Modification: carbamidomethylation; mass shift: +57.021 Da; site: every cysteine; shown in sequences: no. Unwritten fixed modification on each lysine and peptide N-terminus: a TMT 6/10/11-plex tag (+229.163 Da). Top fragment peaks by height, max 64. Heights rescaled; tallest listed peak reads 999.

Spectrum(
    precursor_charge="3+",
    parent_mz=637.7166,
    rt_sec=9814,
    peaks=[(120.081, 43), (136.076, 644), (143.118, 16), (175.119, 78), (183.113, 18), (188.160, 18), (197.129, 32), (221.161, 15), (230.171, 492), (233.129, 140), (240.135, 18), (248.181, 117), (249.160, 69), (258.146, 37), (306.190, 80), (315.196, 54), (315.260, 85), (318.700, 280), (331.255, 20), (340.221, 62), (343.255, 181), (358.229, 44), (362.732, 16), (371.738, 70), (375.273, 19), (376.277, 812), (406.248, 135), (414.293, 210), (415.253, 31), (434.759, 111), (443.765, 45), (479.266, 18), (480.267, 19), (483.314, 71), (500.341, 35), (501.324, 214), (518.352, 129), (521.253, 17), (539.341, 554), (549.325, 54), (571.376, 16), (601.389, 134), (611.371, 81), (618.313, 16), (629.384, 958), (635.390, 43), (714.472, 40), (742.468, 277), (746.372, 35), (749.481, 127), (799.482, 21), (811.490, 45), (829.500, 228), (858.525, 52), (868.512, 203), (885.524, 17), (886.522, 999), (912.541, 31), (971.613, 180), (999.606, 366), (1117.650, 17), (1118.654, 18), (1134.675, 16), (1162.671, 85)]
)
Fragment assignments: 886.522 = b7 | 629.384 = b4 | 376.277 = y1 | 136.076 = imm(Y) | 539.341 = y2 | 230.171 = tag ion | 999.606 = b8 | 318.700 = y3++ | 742.468 = b5 | 829.500 = b6 | 501.324 = b3 | 414.293 = b2 | 868.512 = b7-H2O | 343.255 = b1 | 971.613 = a8 | 601.389 = a4 | 749.481 = y4 | 1162.671 = b9 | 315.260 = a1 | 611.371 = b4-H2O | 483.314 = b3-H2O | 858.525 = a7 | 811.490 = b6-H2O | 714.472 = a5 | 258.146 = int. ISG | 912.541 = y5 | 240.135 = int. ISG-H2O | 1134.675 = a9
Putative peptide: LASQISGLYLPYK (confidence 99%)
Elemental formula: C85[13C]8H149N17[15N]2O23
Theoretical neutral mass: 1910.1283 Da
Matched intensity: 81%
Bonds covered: 12 of 12
Protein match: 5'-nucleotidase (NT5E, P21589)
Organism: Homo sapiens
Termini: one end was not made by the enzyme
Order taken from the database: none

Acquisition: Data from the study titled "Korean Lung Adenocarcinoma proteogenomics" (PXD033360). Sample source (organism): Homo sapiens. Recorded for this sample: material: lung tissue; clinical group: never-smoker lung adenocarcinoma without EGFR or ALK alteration; extract: tryptic peptides, high-pH reversed-phase fraction, global proteome; fraction: 3. The digestion used trypsin. Instrument = Q Exactive; fragmentation = HCD.